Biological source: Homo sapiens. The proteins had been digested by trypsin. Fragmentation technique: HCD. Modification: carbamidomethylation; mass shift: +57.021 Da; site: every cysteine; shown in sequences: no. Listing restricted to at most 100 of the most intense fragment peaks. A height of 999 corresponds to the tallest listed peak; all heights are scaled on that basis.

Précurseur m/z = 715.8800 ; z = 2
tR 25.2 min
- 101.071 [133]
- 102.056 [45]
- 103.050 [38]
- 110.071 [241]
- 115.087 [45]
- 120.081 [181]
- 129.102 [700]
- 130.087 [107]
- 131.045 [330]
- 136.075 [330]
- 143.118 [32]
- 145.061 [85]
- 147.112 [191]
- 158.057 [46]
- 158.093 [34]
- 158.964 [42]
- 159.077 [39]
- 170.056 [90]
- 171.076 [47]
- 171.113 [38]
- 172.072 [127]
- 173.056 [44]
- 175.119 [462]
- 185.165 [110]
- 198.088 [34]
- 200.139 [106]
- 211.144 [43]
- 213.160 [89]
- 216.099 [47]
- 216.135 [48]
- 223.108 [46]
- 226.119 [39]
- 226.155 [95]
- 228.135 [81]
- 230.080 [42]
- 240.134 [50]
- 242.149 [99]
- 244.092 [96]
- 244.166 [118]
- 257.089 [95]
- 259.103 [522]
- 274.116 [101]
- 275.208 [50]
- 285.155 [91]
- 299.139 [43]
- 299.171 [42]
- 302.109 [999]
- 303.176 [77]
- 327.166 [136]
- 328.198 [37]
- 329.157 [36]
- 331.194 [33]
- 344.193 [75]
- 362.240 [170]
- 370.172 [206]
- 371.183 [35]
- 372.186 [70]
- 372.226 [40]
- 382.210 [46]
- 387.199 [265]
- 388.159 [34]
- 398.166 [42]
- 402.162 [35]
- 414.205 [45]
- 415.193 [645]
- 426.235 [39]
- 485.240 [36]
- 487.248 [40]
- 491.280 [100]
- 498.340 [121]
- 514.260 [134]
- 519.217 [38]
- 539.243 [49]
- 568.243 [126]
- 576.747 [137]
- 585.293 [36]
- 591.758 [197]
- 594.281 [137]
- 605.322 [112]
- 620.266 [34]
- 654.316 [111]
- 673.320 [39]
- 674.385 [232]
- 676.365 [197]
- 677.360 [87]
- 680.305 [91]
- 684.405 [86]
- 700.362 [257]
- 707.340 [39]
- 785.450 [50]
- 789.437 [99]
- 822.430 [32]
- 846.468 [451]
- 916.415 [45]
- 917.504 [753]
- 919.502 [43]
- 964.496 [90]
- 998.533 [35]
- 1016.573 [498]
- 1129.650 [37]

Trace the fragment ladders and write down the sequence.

At charge 2+, a precursor m/z of 715.8800 gives a neutral mass of 1429.745 Da.

Beginning at water plus a proton (19.018), read the y ions from the C-terminus:
y1 147.112: +128.094 = K
y2 275.208: +128.096 = K
y3 362.240: +87.032 = S
y4 491.280: +129.040 = E
y5 605.322: +114.042 = N
y6 676.365: +71.043 = A
y7 789.437: +113.072 = L/I
y8 846.468: +57.031 = G
y9 917.504: +71.036 = A
y10 1016.573: +99.069 = V
y11 1129.650: +113.077 = L/I
What is left from the last y ion to MH+: 301.10 = a gap that fits D + W (order open)

b-ion series, N-terminus onward, starting at 1.007 (a proton):
b1 131.045: +130.038 = S with the terminal +43.01
b3 302.109: +171.064 = a gap that fits G + N (order open)
b4 415.193: +113.084 = L/I
b5 514.260: +99.067 = V
b6 585.293: +71.033 = A

These steps get as far as [+43.0058]-S[gap 171.064]LVAGLANESKK, leaving the gaps open. Leu and Ile weigh the same, so both are written L.

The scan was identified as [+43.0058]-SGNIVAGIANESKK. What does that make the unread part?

Gap 171.064 -> GN (171.064)
Its calculated mass is 1429.753 Da, and the precursor gives 1429.745.

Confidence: probable
Peak identities: {"102.06": "E immonium", "103.05": "a1", "129.10": "y1-H2O", "130.09": "y1-NH3", "131.05": "b1", "147.11": "y1", "170.06": "b2-H2O", "228.14": "int. VAG", "242.15": "int. AGI", "274.12": "a3", "275.21": "y2", "285.16": "int. GNI", "299.17": "int. IAN", "302.11": "b3", "362.24": "y3", "387.20": "a4", "398.17": "b4-NH3", "402.16": "int. ANES", "415.19": "b4", "491.28": "y4", "514.26": "b5", "585.29": "b6", "605.32": "y5", "676.37": "y6", "789.44": "y7", "846.47": "y8", "917.50": "y9", "1016.57": "y10", "1129.65": "y11"}